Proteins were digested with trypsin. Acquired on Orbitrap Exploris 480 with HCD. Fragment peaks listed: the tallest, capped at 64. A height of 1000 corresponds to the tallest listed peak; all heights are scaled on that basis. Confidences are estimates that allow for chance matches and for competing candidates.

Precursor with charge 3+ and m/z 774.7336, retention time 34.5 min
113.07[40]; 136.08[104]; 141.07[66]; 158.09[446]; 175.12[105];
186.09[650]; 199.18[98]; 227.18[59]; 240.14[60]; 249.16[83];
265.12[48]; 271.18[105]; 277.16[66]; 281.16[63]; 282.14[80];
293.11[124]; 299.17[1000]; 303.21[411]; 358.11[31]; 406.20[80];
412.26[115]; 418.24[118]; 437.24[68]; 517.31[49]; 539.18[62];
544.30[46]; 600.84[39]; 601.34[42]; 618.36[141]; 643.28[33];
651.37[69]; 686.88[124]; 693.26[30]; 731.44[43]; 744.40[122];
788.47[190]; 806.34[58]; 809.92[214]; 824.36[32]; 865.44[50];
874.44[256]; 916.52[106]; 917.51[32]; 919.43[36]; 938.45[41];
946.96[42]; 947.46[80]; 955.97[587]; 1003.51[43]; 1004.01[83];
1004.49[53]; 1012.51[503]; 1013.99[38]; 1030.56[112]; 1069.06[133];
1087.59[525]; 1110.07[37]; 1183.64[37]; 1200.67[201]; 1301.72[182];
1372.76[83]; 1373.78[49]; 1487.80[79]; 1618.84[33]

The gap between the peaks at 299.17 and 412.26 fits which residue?
Gap of 113.09 observed, consistent with residue mass 113.08 for leucine or isoleucine (L/I).

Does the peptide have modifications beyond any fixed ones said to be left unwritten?
No, none to report.

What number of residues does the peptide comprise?
Residue count: 21.

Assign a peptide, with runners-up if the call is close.
1) NAIIYEMDATLGNQGLTVDKR - 0.99

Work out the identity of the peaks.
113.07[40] [n/a]; 136.08[104] [imm(Y)]; 141.07[66] [n/a]; 158.09[446] [a2]; 175.12[105] [y1];
186.09[650] [b2]; 199.18[98] [II-CO internal]; 227.18[59] [II internal]; 240.14[60] [n/a]; 249.16[83] [IY-CO internal];
265.12[48] [YE-CO internal]; 271.18[105] [a3]; 277.16[66] [IY internal]; 281.16[63] [b3-H2O]; 282.14[80] [b3-NH3];
293.11[124] [YE internal]; 299.17[1000] [b3]; 303.21[411] [y2]; 358.11[31] [n/a]; 406.20[80] [IYE internal];
412.26[115] [b4]; 418.24[118] [y3]; 437.24[68] [n/a]; 517.31[49] [y4]; 539.18[62] [YEMD internal];
544.30[46] [y10++]; 600.84[39] [y11++]; 601.34[42] [y11++ M+1]; 618.36[141] [y5]; 643.28[33] [n/a];
651.37[69] [y12++]; 686.88[124] [y13++]; 693.26[30] [n/a]; 731.44[43] [y6]; 744.40[122] [y14++];
788.47[190] [y7]; 806.34[58] [n/a]; 809.92[214] [y15++]; 824.36[32] [n/a]; 865.44[50] [y16-H2O++];
874.44[256] [y16++]; 916.52[106] [y8]; 917.51[32] [n/a]; 919.43[36] [n/a]; 938.45[41] [n/a];
946.96[42] [y17-H2O++]; 947.46[80] [y17-NH3++]; 955.97[587] [y17++]; 1003.51[43] [y18-H2O++]; 1004.01[83] [y18-NH3++];
1004.49[53] [n/a]; 1012.51[503] [y18++]; 1013.99[38] [n/a]; 1030.56[112] [y9]; 1069.06[133] [n/a];
1087.59[525] [y10]; 1110.07[37] [n/a]; 1183.64[37] [y11-NH3]; 1200.67[201] [y11]; 1301.72[182] [y12];
1372.76[83] [y13]; 1373.78[49] [n/a]; 1487.80[79] [y14]; 1618.84[33] [y15]